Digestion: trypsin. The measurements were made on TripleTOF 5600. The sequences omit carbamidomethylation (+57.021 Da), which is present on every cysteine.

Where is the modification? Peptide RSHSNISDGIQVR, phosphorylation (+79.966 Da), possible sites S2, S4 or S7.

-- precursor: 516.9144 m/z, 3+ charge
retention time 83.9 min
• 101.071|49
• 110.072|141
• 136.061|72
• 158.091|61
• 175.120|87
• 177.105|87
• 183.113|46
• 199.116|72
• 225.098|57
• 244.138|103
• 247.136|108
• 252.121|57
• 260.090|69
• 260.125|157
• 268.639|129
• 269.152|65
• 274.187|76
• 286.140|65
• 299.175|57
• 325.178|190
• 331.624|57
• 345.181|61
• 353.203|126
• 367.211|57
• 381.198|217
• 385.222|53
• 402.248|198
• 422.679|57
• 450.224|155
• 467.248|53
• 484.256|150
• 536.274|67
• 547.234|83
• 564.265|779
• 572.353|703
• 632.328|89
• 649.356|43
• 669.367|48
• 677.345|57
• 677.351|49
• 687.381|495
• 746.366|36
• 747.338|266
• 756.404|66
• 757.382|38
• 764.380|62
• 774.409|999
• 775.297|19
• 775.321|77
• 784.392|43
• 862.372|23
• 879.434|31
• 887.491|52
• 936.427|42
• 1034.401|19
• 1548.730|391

For b2 at 244.138 and b3 at 381.198, S4 gives a match and placement on S2 gives none. b5^2+ at 331.624, y7 at 774.409 and b6 at 775.321 will fit S4 but will not fit S7. The modification resides on S4; written in full, RSHS[Phospho]NISDGIQVR.

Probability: 98%
Interpreted peaks: [(774.41, "y7"), (564.27, "b5-H3PO4"), (572.35, "y5"), (687.38, "y6"), (1548.73, "p"), (381.20, "b3"), (402.25, "y3"), (450.22, "b4-H3PO4"), (484.26, "p-H3PO4^3+"), (110.07, "imm H"), (353.20, "a3"), (244.14, "b2"), (175.12, "y1"), (775.32, "b6"), (274.19, "y2"), (260.09, "SDG internal"), (756.40, "y7-H2O"), (286.14, "DGI internal"), (764.38, "b7-H3PO4"), (158.09, "y1-NH3"), (225.10, "SH internal"), (331.62, "b5^2+"), (422.68, "b7-H2O^2+"), (677.35, "b6-H3PO4"), (385.22, "y3-NH3"), (887.49, "y8"), (101.07, "imm Q"), (669.37, "y6-H2O"), (936.43, "b9-H3PO4"), (757.38, "y7-NH3"), (1034.40, "b9")]